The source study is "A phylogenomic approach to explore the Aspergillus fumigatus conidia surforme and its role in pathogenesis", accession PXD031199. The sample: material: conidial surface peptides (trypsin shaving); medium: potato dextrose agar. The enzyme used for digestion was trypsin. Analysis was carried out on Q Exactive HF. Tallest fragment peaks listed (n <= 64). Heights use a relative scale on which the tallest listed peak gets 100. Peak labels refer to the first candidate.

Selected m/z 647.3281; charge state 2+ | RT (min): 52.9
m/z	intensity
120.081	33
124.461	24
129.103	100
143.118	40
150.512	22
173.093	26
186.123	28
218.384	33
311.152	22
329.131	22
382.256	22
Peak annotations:
y2 +GP 173.093
b2 +KG 186.123
imm(F) 120.081
Peptide: KGFVAFTTGPDGP [0.60]; other [0.40]
Observed mass: 1292.642 Da